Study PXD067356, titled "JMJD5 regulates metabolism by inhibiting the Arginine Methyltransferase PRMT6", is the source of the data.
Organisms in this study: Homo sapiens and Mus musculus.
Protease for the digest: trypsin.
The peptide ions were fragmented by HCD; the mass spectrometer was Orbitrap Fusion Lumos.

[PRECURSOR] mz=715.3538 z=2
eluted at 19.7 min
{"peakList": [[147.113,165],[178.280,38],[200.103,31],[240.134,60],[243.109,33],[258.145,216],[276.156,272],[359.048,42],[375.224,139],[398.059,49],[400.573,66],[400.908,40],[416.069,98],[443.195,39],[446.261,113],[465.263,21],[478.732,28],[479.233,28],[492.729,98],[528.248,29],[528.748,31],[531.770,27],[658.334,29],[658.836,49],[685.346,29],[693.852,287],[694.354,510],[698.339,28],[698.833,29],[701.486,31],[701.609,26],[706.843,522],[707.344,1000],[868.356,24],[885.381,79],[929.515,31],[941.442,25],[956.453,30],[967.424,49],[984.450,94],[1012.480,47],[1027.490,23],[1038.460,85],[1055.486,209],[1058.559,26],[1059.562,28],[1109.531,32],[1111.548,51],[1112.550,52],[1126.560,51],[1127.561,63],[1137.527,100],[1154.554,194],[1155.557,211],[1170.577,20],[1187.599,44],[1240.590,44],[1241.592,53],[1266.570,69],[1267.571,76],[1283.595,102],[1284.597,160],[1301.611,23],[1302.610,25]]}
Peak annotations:
147.11 y1
276.16 y2
375.22 y3
446.26 y4
929.52 y8
465.26 y8²⁺
1058.56 y9
1187.60 y10
658.33 y11²⁺
243.11 b2
885.38 b7
443.20 b7²⁺
984.45 b8
492.73 b8²⁺
1055.49 b9
528.25 b9²⁺
1154.55 b10
1283.60 b11
258.15 y2-H2O
1170.58 y10-NH3
868.36 b7-NH3
967.42 b8-NH3
1038.46 b9-NH3
1137.53 b10-NH3
1266.57 b11-NH3
956.45 a8
1027.49 a9
1126.56 a10
706.84 prec-NH3²⁺
528.75 b9²⁺ 13C
1059.56 y9 13C
1127.56 a10 13C
1155.56 b10 13C
1267.57 b11-NH3 13C
1284.60 b11 13C
Plausible peptides:
#1 (+43.01)-AQEENRNVAVEK (confidence 90%)
Precursor error: -1.9 ppm; Explained intensity: 55%; Bonds covered: 9 of 11; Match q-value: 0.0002; Source protein: Stromal interaction molecule 2 (STIM2, Q9P246); Residues: 272-283; Taxon: Homo sapiens; Observed mass: 1428.693 Da